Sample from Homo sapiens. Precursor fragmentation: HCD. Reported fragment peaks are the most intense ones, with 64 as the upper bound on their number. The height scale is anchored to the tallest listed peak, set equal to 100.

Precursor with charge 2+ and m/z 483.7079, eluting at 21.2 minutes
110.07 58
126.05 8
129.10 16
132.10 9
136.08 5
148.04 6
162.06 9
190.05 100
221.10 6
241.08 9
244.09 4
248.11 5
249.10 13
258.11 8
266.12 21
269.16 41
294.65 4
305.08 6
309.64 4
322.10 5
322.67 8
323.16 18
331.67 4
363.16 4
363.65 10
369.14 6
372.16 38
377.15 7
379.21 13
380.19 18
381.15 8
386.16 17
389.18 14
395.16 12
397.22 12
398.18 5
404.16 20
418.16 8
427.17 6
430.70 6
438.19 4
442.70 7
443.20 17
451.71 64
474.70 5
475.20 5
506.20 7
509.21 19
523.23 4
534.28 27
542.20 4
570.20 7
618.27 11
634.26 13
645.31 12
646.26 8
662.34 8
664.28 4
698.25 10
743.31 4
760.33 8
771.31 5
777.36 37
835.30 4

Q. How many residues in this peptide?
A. A total of 7 residues.

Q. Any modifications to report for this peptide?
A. Yes, list acetylation on the N-terminus and oxidation on M1.

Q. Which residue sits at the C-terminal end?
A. It is leucine or isoleucine (L/I).

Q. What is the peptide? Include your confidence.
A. [Acetyl]-M[Oxidation]DQHQHL [99%]

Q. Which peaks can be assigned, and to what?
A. 110.07 H immonium, 132.10 y1, 162.06 a1, 190.05 b1, 241.08 b2-CH4SO, 244.09 DQ internal, 266.12 QH internal, 269.16 y2, 305.08 b2, 323.16 y5-NH3^2+, 331.67 y5^2+, 369.14 b3-CH4SO, 379.21 y3-H2O, 380.19 y3-NH3, 381.15 DQH internal, 389.18 y6^2+, 397.22 y3, 418.16 b6^2+, 451.71 prec-CH4SO^2+, 474.70 prec-H2O^2+, 475.20 prec-NH3^2+, 506.20 b4-CH4SO, 509.21 DQHQ internal, 534.28 y4, 542.20 a4, 570.20 b4, 634.26 b5-CH4SO, 645.31 y5-NH3, 662.34 y5, 698.25 b5, 760.33 y6-NH3, 777.36 y6

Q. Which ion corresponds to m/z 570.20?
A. The ion b4 accounts for m/z 570.20: the first 4 residues (MDQH), charge 1+.

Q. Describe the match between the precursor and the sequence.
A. Theory gives m/z 483.7085; the error is then -1.3 ppm.

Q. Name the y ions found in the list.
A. y1, y2, y3, y4, y5 and y6.